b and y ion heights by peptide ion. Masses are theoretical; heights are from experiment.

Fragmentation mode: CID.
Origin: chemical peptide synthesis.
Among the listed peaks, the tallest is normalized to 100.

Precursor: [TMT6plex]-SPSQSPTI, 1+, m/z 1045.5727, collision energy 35
317.202;8(b1)  330.202;3(y3)  417.234;3(y4)
501.287;10(b3)  545.293;1(y5)  629.346;50(b4)
716.378;100(b5)  729.378;58(y7)  813.430;2(b6)
914.478;22(b7)

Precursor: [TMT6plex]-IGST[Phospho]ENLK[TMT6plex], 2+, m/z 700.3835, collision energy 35
343.254;15(b1)  376.276;31(y1)  400.276;8(b2)
487.308;10(b3)  489.360;17(y2)  529.260;3(y7 2+)
603.403;26(y3)  668.322;73(b4)  732.445;100(y4)
797.364;7(b5)  911.407;9(b6)  913.459;2(y5)
1000.491;2(y6)  1024.491;14(b7)  1057.513;12(y7)

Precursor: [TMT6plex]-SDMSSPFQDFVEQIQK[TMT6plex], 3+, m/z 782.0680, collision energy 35
373.242;2(y4 2+)  376.276;35(y1)  487.298;18(y6 2+)
504.334;100(y2)  563.270;5(b3)  617.418;26(y3)
618.345;11(y8 2+)  650.302;7(b4)  682.375;4(y9 2+)
737.334;47(b5)  745.477;14(y4)  755.909;4(y10 2+)
804.435;4(y11 2+)  847.951;7(y12 2+)  874.520;16(y5)
891.467;2(y13 2+)  956.987;2(y14 2+)  973.588;5(y6)
981.455;4(b7)  1109.513;4(b8)  1120.656;4(y7)
1224.540;5(b9)  1371.609;7(b10)  1470.677;7(b11)
1599.720;2(b12)

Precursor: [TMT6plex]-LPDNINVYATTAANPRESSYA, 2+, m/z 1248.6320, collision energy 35
440.307;6(b2)  555.334;100(b3)  556.225;12(y5)
669.377;21(b4)  712.326;4(y6)  782.461;29(b5)
800.884;4(y15 2+)  809.379;65(y7)  857.905;7(y16 2+)
896.504;34(b6)  914.447;3(y17 2+)  923.422;32(y8)
971.023;7(b16 2+)  971.469;16(y18 2+)  994.459;32(y9)
995.572;57(b7)  1035.545;31(b17 2+)  1065.496;35(y10)
1077.509;28(y20 2+)  1079.061;16(b18 2+)  1122.577;24(b19 2+)
1158.636;41(b8)  1166.544;31(y11)  1204.108;54(b20 2+)
1229.673;21(b9)  1267.591;38(y12)  1330.720;9(b10)
1338.628;51(y13)  1431.768;9(b11)  1501.692;81(y14)
1502.805;68(b12)  1573.842;19(b13)  1600.760;24(y15)
1687.885;28(b14)  1714.803;47(y16)  1827.887;21(y17)
1941.930;84(y18)

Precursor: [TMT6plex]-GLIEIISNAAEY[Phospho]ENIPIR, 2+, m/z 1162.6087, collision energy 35
385.256;12(y3)  400.276;8(b2)  498.340;4(y4)
513.360;8(b3)  592.771;1(y9 2+)  612.383;6(y5)
628.290;2(y10 2+)  642.402;30(b4)  685.311;2(y11 2+)
728.827;2(y12 2+)  741.425;5(y6)  755.486;26(b5)
785.369;3(y13 2+)  841.911;3(y14 2+)  868.570;25(b6)
906.432;2(y15 2+)  955.603;8(b7)  962.974;5(y16 2+)
984.455;13(y7)  1019.516;2(y17 2+)  1069.646;13(b8)
1113.498;100(y8)  1140.683;33(b9)  1184.535;12(y9)
1211.720;7(b10)  1255.572;15(y10)  1340.762;11(b11)
1369.615;9(y11)  1456.647;24(y12)  1569.731;18(y13)
1583.792;4(b12)  1682.815;9(y14)  1712.835;4(b13)
1811.858;3(y15)  1826.877;4(b14)  1924.942;5(y16)
1939.962;14(b15)

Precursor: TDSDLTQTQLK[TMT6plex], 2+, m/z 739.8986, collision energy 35
376.276;71(y1)  419.141;7(b4)  474.290;1(y6 2+)
489.360;69(y2)  530.832;5(y7 2+)  532.225;21(b5)
588.345;4(y8 2+)  617.418;48(y3)  631.861;14(y9 2+)
633.273;19(b6)  689.375;4(y10 2+)  718.466;100(y4)
761.331;16(b7)  846.525;40(y5)  862.379;16(b8)
947.572;53(y6)  990.437;22(b9)  1060.656;7(y7)
1103.521;33(b10)  1175.683;1(y8)

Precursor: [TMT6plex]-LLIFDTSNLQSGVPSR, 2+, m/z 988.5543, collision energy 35
343.254;28(b1)  359.204;16(y3)  456.338;48(b2)
458.272;3(y4)  515.294;5(y5)  569.422;45(b3)
602.326;11(y6)  716.491;20(b4)  730.384;9(y7)
831.518;90(b5)  843.468;8(y8)  932.565;10(b6)
957.511;15(y9)  1019.597;4(b7)  1044.543;16(y10)
1133.640;9(b8)  1145.591;100(y11)  1246.724;11(b9)
1260.618;31(y12)  1374.783;8(b10)  1407.686;63(y13)
1461.815;4(b11)  1518.837;4(b12)  1520.770;28(y14)
1617.905;22(b13)  1633.854;27(y15)  1801.990;2(b15)

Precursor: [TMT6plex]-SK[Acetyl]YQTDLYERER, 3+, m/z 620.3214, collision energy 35
175.119;2(y1)  230.635;15(y3 2+)  295.156;1(y4 2+)
304.162;5(y2)  317.202;1(b1)  325.689;2(b3 2+)
376.688;5(y5 2+)  389.718;3(b4 2+)  433.230;100(y6 2+)
440.242;3(b5 2+)  460.263;2(y3)  487.308;21(b2)
490.743;5(y7 2+)  497.756;1(b6 2+)  541.267;3(y8 2+)
554.298;3(b7 2+)  589.305;4(y4)  605.297;12(y9 2+)
650.371;18(b3)  686.828;4(y10 2+)  752.369;4(y5)
771.881;3(y11 2+)  778.430;22(b4)  842.923;57(b11 2+)
865.453;6(y6)  879.477;3(b5)  980.480;1(y7)
994.504;55(b6)  1107.588;4(b7)  1399.694;5(b9)

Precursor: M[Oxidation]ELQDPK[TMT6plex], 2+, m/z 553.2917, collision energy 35
277.085;12(b2)  358.711;2(y4 2+)  376.276;9(y1)
390.169;31(b3)  415.253;5(y5 2+)  473.328;100(y2)
479.774;2(y6 2+)  518.228;23(b4)  588.355;36(y3)
633.255;56(b5)  716.414;29(y4)  730.308;2(b6)
829.498;15(y5)  958.541;1(y6)

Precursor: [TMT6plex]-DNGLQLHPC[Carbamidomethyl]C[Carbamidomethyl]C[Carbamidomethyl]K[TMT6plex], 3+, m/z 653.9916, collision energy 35
345.197;3(b1)  348.672;1(y3 2+)  376.276;9(y1)
428.687;9(y4 2+)  459.240;2(b2)  477.214;95(y5 2+)
504.277;22(b7 2+)  516.262;9(b3)  536.306;23(y2)
545.743;7(y6 2+)  552.804;2(b8 2+)  602.285;4(y7 2+)
629.346;9(b4)  632.819;32(b9 2+)  696.337;32(y3)
712.834;2(b10 2+)  751.367;2(y10 2+)  757.404;36(b5)
792.850;1(b11 2+)  808.389;6(y11 2+)  856.368;15(y4)
870.488;70(b6)  953.420;100(y5)  1007.547;42(b7)
1090.479;3(y6)

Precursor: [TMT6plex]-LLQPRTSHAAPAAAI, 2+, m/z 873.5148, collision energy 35
343.254;6(b1)  345.213;1(y4)  442.266;14(y5)
455.243;1(y10 2+)  456.338;10(b2)  513.303;3(y6)
581.820;13(y12 2+)  584.340;23(y7)  617.367;23(b9 2+)
652.885;51(b10 2+)  681.450;3(b4)  701.412;13(b11 2+)
702.391;1(y14 2+)  721.399;4(y8)  736.930;60(b12 2+)
772.449;67(b13 2+)  808.431;100(y9)  837.551;6(b5)
938.598;2(b6)  1025.630;4(b7)  1162.633;33(y12)
1233.727;12(b9)  1290.691;5(y13)  1304.764;47(b10)
1403.775;8(y14)